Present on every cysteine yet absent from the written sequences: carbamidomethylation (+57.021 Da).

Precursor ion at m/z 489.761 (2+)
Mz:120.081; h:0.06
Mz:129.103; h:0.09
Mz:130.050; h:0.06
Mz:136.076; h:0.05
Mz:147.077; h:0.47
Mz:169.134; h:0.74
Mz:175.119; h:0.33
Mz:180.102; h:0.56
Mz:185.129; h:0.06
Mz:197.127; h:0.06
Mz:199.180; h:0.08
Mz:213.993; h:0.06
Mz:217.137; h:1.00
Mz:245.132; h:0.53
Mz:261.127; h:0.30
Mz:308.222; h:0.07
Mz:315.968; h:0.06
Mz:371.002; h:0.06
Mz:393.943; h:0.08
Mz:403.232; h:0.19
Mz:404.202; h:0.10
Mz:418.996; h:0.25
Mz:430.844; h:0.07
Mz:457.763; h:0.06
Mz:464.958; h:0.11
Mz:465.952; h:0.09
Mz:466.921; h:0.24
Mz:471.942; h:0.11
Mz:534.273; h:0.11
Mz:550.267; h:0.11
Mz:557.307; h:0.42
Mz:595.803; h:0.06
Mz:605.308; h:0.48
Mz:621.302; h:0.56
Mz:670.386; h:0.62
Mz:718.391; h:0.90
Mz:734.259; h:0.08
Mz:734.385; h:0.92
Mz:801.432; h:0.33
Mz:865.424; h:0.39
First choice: IMIAM[Oxidation]LDR (prob. 0.80); IM[Oxidation]IAMLDR (prob. 0.15)
These differ only in where the modification sits.
Source protein: Grancalcin (GCA, P28676)
Position in protein: 96-103
Species: Homo sapiens
Ion assignments for the leading candidate:
Mz:120.081; h:0.06; label:?
Mz:129.103; h:0.09; label:?
Mz:130.050; h:0.06; label:?
Mz:136.076; h:0.05; label:?
Mz:147.077; h:0.47; label:?
Mz:169.134; h:0.74; label:?
Mz:175.119; h:0.33; label:y1
Mz:180.102; h:0.56; label:?
Mz:185.129; h:0.06; label:?
Mz:197.127; h:0.06; label:?
Mz:199.180; h:0.08; label:?
Mz:213.993; h:0.06; label:?
Mz:217.137; h:1.00; label:a2
Mz:245.132; h:0.53; label:b2
Mz:261.127; h:0.30; label:?
Mz:308.222; h:0.07; label:?
Mz:315.968; h:0.06; label:?
Mz:371.002; h:0.06; label:?
Mz:393.943; h:0.08; label:?
Mz:403.232; h:0.19; label:y3
Mz:404.202; h:0.10; label:?
Mz:418.996; h:0.25; label:?
Mz:430.844; h:0.07; label:?
Mz:457.763; h:0.06; label:prec-CH4SO²⁺
Mz:464.958; h:0.11; label:?
Mz:465.952; h:0.09; label:?
Mz:466.921; h:0.24; label:?
Mz:471.942; h:0.11; label:?
Mz:534.273; h:0.11; label:?
Mz:550.267; h:0.11; label:y4
Mz:557.307; h:0.42; label:y5-CH4SO
Mz:595.803; h:0.06; label:?
Mz:605.308; h:0.48; label:?
Mz:621.302; h:0.56; label:y5
Mz:670.386; h:0.62; label:y6-CH4SO
Mz:718.391; h:0.90; label:?
Mz:734.259; h:0.08; label:?
Mz:734.385; h:0.92; label:y6
Mz:801.432; h:0.33; label:y7-CH4SO
Mz:865.424; h:0.39; label:y7

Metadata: The sample was obtained from Homo sapiens. Digestion protease: trypsin. Fragmentation was done with HCD.